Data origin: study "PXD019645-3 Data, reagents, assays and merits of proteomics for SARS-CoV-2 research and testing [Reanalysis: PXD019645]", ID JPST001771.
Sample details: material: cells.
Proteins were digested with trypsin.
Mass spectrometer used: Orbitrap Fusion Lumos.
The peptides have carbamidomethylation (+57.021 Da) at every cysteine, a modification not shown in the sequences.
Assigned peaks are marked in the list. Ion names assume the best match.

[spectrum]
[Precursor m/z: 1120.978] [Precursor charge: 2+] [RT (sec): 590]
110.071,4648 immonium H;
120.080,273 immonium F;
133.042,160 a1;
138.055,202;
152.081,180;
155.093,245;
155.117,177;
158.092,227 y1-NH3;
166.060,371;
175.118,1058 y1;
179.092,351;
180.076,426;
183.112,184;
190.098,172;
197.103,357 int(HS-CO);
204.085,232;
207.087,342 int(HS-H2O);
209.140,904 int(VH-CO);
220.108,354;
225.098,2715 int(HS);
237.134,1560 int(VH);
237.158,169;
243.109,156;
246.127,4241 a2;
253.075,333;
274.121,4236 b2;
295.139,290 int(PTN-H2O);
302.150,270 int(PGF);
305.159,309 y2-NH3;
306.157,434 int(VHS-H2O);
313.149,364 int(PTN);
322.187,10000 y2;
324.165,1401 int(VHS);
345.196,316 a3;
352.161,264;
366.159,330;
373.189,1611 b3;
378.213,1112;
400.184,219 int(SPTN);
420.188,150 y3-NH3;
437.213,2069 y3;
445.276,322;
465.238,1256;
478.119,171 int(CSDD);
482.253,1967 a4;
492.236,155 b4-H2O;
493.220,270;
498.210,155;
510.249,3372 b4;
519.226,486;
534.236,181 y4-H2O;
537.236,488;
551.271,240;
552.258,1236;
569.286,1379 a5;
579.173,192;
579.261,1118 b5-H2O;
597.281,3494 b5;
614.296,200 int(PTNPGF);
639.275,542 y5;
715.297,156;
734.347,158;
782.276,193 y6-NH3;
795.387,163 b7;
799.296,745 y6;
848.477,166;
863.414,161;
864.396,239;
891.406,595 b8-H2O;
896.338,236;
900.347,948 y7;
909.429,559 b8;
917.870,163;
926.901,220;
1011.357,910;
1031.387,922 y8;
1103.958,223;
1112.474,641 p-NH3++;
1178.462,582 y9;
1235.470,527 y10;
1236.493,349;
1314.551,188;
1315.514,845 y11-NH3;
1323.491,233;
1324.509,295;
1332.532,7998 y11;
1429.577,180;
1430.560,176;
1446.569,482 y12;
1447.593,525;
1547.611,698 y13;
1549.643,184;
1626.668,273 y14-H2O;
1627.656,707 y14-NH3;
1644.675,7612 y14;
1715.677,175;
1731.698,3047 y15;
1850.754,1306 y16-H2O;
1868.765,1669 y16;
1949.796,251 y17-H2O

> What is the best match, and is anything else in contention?
CIVHSPTNPGFMTCSDDFR
Chance of being right: 99%

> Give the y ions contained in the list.
y1, y2, y3, y5, y6, y7, y8, y9, y10, y11, y12, y13, y14, y15 and y16.